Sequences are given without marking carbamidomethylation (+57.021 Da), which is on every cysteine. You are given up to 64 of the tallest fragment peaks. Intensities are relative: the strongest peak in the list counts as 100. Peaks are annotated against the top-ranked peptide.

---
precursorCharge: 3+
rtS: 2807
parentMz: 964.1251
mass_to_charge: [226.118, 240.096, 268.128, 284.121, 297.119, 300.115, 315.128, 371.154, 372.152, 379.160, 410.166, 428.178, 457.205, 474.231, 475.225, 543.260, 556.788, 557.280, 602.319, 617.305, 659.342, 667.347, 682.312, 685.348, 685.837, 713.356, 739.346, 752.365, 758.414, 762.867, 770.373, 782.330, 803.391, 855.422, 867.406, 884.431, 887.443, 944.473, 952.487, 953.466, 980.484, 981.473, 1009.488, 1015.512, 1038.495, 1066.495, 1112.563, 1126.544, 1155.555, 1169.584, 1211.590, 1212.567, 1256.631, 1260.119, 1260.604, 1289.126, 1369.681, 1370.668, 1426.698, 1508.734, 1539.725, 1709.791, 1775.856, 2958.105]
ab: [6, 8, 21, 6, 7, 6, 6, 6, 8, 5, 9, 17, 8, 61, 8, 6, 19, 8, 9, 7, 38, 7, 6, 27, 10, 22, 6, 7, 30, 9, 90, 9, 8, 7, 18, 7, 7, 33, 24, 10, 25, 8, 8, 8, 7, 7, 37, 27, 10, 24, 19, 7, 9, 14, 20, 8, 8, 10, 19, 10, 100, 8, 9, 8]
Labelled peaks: 474.231 y4, 602.319 y5, 659.342 y6, 758.414 y7, 887.443 y8, 944.473 y9, 1015.512 y10, 1112.563 y11, 556.788 y11²⁺, 1169.584 y12, 1256.631 y13, 1369.681 y14, 685.348 y14²⁺, 1426.698 y15, 1539.725 y16, 770.373 y16²⁺, 855.422 y18²⁺, 1126.544 y23²⁺, 1211.590 y25²⁺, 1260.119 y26²⁺, 315.128 b3, 372.152 b4, 457.205 y4-NH3, 297.119 b3-H2O, 226.118 int GPA, 268.128 int GPP(ox), 284.121 int P(ox)GP(ox), 371.154 int P(ox)GP(ox)S, 428.178 int P(ox)GP(ox)SG
Match: GEQGPP(ox)GPP(ox)GFQGLP(ox)GP(ox)SGPAGEVGKP(ox)GER (0.70)
Observed mass: 2889.353 Da

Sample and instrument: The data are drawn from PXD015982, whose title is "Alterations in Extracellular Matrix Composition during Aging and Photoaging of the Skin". The sample is from Homo sapiens. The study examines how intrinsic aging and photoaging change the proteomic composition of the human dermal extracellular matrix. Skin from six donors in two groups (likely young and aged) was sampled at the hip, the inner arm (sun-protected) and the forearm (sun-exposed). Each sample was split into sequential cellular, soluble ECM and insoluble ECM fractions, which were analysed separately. Recorded for this sample: material: skin, forearm (sun-exposed); extract: insoluble ECM fraction (CNBr digest). Protease for the digest: trypsin. The mass spectrometer used was LTQ Orbitrap Velos, with HCD as the fragmentation method.